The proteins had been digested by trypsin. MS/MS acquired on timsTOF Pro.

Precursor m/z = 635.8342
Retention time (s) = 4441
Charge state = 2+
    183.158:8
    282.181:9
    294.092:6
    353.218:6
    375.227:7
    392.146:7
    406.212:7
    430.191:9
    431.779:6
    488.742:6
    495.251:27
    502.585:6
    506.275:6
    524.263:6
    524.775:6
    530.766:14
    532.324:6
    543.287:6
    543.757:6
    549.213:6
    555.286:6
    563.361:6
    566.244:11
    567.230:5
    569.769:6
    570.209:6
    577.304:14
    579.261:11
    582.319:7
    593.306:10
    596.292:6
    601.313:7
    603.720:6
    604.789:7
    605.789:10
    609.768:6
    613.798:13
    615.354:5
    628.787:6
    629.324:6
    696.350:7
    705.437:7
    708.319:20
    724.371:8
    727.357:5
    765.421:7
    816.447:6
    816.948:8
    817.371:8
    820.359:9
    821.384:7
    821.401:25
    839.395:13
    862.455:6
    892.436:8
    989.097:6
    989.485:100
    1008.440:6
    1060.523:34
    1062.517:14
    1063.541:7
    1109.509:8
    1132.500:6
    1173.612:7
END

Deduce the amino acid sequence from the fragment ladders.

The 2+ precursor at m/z 635.8342 corresponds to a neutral mass of 1269.654 Da.

Series: y; read from: C-terminus; start: water plus a proton (19.018):
y? 406.212: +387.194 = a gap, not read here
y? 566.244: +160.032 = C(+57.02)
y? 708.319: +142.075 = perhaps A + A
y? 821.401: +113.082 = L/I
y? 892.436: +71.035 = A
y? 989.485: +97.049 = P
y? 1060.523: +71.038 = A
y? 1173.612: +113.089 = L/I
From the last y ion to the intact peptide (MH+): 97.05 = P

b series, reading in from the N-terminus, initial value a proton (1.007):
b? 282.181: +281.174 = a gap, not read here
b? 563.361: +281.180 = a gap, not read here
b? 705.437: +142.076 = perhaps A + A

That gives PLAPAL{142.076}C[+57.0215]{387.194}; these steps do not settle the rest. Read L as L or I.

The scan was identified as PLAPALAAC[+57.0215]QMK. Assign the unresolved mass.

142.076 = AA (calculated 142.074)
387.194 = QMK (calculated 387.194)
Whole peptide: calculated 1269.657 Da, measured 1269.654.

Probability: 99%
Peak identities: 406.212 y3, 566.244 y4, 708.319 y6, 821.401 y7, 892.436 y8, 989.485 y9, 495.251 y9++, 1060.523 y10, 530.766 y10++, 1173.612 y11, 282.181 b3, 563.361 b6, 705.437 b8, 549.213 y4-NH3, 353.218 internal LAPA